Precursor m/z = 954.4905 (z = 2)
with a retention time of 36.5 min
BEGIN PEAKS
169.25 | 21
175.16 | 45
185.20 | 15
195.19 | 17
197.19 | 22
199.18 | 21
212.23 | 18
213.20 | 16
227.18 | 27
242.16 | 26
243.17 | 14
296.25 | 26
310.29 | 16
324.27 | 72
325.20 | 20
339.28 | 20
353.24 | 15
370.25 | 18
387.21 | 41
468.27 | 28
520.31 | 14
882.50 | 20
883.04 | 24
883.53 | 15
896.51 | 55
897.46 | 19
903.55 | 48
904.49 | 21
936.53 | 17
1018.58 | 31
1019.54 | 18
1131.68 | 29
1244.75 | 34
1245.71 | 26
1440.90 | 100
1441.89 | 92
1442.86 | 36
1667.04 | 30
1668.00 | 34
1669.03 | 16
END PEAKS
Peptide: SGPPEPVLLDTSSIQPDR
ID confidence: 99%
Modified residues: none
Chemical formula: C82H134N22O30
Explained intensity: 56%
Backbone bonds with an ion: 10 of 17
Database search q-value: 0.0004
Protein: Protein transport protein SEC23 (408983, A0A7M7R4Z8)
Position in protein: 632-649
Neutral mass: 1906.966 Da
Order taken from the database: S1-G2, P6-V7, T11-Q15, P16-D17
Peaks accounted for:
BEGIN PEAKS
169.25 | 21 ?
175.16 | 45 y1+
185.20 | 15 ?
195.19 | 17 ?
197.19 | 22 ?
199.18 | 21 ?
212.23 | 18 ?
213.20 | 16 ?
227.18 | 27 ?
242.16 | 26 b3+
243.17 | 14 ?
296.25 | 26 ?
310.29 | 16 ?
324.27 | 72 ?
325.20 | 20 ?
339.28 | 20 b4+
353.24 | 15 ?
370.25 | 18 y3-NH3+
387.21 | 41 y3+
468.27 | 28 b5+
520.31 | 14 ?
882.50 | 20 y16++
883.04 | 24 ?
883.53 | 15 ?
896.51 | 55 ?
897.46 | 19 ?
903.55 | 48 y8+
904.49 | 21 y8+ isotope
936.53 | 17 ?
1018.58 | 31 y9+
1019.54 | 18 y9+ isotope
1131.68 | 29 y10+
1244.75 | 34 y11+
1245.71 | 26 y11+ isotope
1440.90 | 100 y13+
1441.89 | 92 y13+ isotope
1442.86 | 36 ?
1667.04 | 30 y15+
1668.00 | 34 y15+ isotope
1669.03 | 16 ?
END PEAKS

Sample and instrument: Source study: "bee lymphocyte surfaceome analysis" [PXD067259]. The sample material stems from Apis mellifera. Recorded for this sample: material: hemocytes; extract: cell-surface tryptic shaving peptides. Proteolysis was carried out with trypsin. Spectra from Orbitrap Exploris 240, fragmentation method HCD. Fragment m/z values are accurate only to about 0.5.